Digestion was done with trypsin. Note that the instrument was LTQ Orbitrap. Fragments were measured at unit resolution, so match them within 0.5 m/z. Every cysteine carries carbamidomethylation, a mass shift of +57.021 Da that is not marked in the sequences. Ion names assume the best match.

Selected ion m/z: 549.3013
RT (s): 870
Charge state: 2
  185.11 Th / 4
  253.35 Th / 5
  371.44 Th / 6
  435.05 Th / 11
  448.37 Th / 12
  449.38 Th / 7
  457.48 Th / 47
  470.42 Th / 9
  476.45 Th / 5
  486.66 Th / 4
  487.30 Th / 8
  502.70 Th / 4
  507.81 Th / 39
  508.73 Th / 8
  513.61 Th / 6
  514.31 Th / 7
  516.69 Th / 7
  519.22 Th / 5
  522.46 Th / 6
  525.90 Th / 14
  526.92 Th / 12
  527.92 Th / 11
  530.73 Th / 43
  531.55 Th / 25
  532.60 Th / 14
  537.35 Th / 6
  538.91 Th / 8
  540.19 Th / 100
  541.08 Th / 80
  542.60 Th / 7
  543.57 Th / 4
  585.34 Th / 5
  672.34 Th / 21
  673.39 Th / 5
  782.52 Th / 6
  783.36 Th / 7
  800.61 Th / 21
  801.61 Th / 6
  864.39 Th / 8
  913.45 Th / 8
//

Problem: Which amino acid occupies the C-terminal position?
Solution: Lysine, K.

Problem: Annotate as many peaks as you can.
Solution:
- 371.44: y3
- 470.42: y4
- 585.34: y5
- 672.34: y6
- 800.61: y7
- 913.45: y8
- 457.48: y8++
- 185.11: b2
- 864.39: b8
- 782.52: y7-H2O
- 783.36: y7-NH3
- 448.37: y8-H2O++
- 540.19: parent-H2O++
- 673.39: y6 isotope
- 801.61: y7 isotope

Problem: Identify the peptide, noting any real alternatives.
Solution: ALLQSDVHSK
Match confidence: confident, 99%

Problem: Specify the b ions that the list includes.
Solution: b2 and b8.